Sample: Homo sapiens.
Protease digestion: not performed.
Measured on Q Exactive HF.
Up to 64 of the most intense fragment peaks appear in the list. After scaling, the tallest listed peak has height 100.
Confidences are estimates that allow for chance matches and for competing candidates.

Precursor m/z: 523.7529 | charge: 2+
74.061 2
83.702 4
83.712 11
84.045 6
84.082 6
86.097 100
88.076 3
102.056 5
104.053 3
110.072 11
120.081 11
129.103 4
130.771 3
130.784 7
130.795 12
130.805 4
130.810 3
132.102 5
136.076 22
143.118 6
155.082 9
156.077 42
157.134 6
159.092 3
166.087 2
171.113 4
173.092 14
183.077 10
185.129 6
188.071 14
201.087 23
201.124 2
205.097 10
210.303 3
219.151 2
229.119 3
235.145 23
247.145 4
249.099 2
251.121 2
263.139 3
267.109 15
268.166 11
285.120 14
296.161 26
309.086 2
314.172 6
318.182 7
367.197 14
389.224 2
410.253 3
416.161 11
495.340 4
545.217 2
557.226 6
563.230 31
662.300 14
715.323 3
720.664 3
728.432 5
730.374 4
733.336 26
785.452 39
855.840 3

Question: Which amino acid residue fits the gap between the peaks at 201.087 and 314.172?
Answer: Subtraction gives 113.085, which matches the residue mass of leucine or isoleucine (L/I) (113.084).

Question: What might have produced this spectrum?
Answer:
1. EAIAVFMEH [0.99]

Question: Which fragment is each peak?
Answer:
mz,ion
156.077,y(1)+
285.120,y(2)+
416.161,y(3)+
563.230,y(4)+
662.300,y(5)+
733.336,y(6)+
201.087,b(2)+
314.172,b(3)+
267.109,y(2)-H2O+
545.217,y(4)-H2O+
715.323,y(6)-H2O+
183.077,b(2)-H2O+
296.161,b(3)-H2O+
367.197,b(4)-H2O+
102.056,a(1)+
173.092,a(2)+
143.118,AV-CO internal
157.134,AI-CO internal
171.113,AV internal
185.129,AI internal
219.151,VF-CO internal
247.145,VF internal
318.182,AVF internal
84.045,imm(E-H2O)
86.097,imm(L/I)
104.053,imm(M)
110.072,imm(H)
120.081,imm(F)

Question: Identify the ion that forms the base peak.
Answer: At m/z 86.097: imm(L/I), corresponding to the immonium ion of leucine or isoleucine.

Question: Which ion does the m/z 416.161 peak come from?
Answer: Identity of m/z 416.161: y(3)+ - the last 3 residues (MEH), charge 1+.

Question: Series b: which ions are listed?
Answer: b2 and b3.